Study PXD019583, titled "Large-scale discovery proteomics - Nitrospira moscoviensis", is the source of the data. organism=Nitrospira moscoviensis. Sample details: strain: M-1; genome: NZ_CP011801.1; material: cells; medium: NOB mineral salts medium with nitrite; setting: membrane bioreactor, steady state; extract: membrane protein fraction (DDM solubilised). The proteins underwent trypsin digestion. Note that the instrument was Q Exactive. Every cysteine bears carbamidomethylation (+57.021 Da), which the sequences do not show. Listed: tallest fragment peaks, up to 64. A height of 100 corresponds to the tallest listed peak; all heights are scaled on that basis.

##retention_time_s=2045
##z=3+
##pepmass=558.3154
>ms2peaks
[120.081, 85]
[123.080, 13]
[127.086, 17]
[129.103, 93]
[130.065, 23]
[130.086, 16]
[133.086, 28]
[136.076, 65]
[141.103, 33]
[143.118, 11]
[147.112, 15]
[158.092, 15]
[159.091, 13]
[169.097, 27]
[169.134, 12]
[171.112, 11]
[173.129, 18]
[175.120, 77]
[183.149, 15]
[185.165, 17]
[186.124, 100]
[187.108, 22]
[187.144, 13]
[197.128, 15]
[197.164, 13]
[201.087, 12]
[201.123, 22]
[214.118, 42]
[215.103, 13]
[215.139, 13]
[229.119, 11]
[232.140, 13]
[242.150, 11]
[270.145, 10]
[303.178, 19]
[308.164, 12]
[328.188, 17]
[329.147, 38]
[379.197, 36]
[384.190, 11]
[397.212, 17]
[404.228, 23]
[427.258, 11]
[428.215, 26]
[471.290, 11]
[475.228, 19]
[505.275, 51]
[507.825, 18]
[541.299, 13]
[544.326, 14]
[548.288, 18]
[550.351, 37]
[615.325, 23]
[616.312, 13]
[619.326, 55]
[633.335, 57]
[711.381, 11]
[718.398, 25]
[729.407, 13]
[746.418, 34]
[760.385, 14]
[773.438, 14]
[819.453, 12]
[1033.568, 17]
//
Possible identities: {"NVDVIVTSVLQTTAGR": "confident"}
Formula: C71H125N21O25
Precursor mass error: +5.3 ppm
Share of listed intensity explained: 38%
Cleavages seen: 12 of 15
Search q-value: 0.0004
From protein: TRAM domain-containing protein (NITMOv2_3471, A0A0K2GFY0)
Taxon: Nitrospira moscoviensis
Observed mass: 1671.924 Da
Stretches of unproven order: N1-V2, T7-V9
Labelled peaks: 158.092 is y1-NH3, 175.120 is y1, 186.124 is a2, 214.118 is b2, 232.140 is y2, 303.178 is y3, 308.164 is y6-H2O 2+, 328.188 is DVI internal, 329.147 is b3, 404.228 is y4, 427.258 is VDVI internal, 428.215 is b4, 505.275 is y5, 541.299 is b5, 615.325 is y6-H2O, 616.312 is y6-NH3, 633.335 is y6, 746.418 is y7, 1033.568 is y10